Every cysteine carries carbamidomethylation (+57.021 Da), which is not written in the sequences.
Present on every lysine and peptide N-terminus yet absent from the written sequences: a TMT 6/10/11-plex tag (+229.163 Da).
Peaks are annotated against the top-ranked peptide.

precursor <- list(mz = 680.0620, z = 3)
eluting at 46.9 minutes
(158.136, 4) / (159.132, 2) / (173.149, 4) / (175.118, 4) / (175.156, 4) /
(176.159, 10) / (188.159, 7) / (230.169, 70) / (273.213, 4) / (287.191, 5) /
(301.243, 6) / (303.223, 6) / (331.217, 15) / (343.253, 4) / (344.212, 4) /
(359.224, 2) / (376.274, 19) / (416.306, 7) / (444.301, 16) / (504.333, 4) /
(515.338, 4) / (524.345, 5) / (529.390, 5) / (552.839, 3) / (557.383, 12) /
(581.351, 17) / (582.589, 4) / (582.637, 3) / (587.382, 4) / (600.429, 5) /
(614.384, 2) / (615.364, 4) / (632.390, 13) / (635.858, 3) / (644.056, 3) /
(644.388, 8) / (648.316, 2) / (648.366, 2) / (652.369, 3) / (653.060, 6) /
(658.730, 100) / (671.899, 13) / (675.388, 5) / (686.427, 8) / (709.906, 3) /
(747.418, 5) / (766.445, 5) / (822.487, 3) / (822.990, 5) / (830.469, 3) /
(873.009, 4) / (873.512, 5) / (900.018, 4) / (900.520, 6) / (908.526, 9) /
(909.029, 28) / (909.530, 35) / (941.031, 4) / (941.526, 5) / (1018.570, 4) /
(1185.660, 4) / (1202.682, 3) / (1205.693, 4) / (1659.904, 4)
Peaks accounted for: 376.274 -> y1 +K | 504.333 -> y2 +Q | 632.390 -> y3 +Q | 747.418 -> y4 +D | 552.839 -> y5 2+ +K | 331.217 -> b1 +T | 444.301 -> b2 +I | 557.383 -> b3 +I | 686.427 -> b4 +E | 614.384 -> y3-H2O | 615.364 -> y3-NH3 | 303.223 -> a1 | 416.306 -> a2 | 529.390 -> a3 | 658.730 -> p-CH4SO 3+ | 230.169 -> whole tag
What it could be:
1) TIIETM[+15.9949]KDQQK (prob. 99%)
Elemental formula: C80[13C]12H159N18[15N]3O27S; Theoretical neutral mass: 2037.1749 Da; Error: -5.2 ppm; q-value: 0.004; Protein: SH3 domain-containing kinase-binding protein 1 (Sh3kbp1, Q8R550); Location: 665-675; Taxon: Mus musculus

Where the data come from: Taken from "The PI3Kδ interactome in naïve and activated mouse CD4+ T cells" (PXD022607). This one is from Mus musculus. Recorded for this sample: material: CD4+ T cell blasts; extract: streptavidin affinity purification; mixed: p110δ-AviTag vs control pull-down, unstimulated vs TCR-stimulated. Digestion: trypsin. Mass spectrometer Q Exactive Plus, fragmentation HCD.